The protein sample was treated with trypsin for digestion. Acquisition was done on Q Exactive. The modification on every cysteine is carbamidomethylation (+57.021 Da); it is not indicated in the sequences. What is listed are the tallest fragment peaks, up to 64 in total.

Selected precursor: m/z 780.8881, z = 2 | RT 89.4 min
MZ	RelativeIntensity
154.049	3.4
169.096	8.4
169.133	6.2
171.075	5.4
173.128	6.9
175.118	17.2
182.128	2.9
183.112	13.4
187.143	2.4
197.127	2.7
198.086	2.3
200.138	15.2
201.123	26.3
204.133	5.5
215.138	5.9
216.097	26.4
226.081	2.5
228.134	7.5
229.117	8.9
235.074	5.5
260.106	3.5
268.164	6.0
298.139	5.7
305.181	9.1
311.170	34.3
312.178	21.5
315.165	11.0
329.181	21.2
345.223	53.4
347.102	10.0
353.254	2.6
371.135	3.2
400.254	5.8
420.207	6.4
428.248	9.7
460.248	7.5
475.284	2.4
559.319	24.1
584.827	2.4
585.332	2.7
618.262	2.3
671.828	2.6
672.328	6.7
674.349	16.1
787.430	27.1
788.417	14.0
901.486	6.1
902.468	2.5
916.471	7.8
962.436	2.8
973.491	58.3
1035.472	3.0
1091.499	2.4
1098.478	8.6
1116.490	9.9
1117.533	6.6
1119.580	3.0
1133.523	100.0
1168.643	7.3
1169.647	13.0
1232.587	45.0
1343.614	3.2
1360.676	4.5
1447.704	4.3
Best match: ISQVCGELDVDGLR (near certain)
Theoretical neutral mass: 1559.7614 Da | Precursor error: +0.2 ppm | Intensity explained: 74% | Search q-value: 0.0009 | Observed mass: 1559.762 Da | Order taken from the database: I1-S2, G12-L13
Peak annotations:
  173.128 a2+
  175.118 y1+
  183.112 b2-H2O+
  198.086 internal SQ-H2O
  200.138 internal QV-CO
  201.123 b2+
  216.097 internal SQ
  228.134 internal QV
  229.117 internal LD
  260.106 internal VC
  311.170 b3-H2O+
  315.165 internal SQV
  329.181 b3+
  345.223 y3+
  347.102 internal CGE
  400.254 a4+
  428.248 b4+
  460.248 y4+
  559.319 y5+
  671.828 y12-H2O++
  674.349 y6+
  787.430 y7+
  916.471 y8+
  973.491 y9+
  1116.490 y10-NH3+
  1133.523 y10+
  1232.587 y11+
  1343.614 y12-NH3+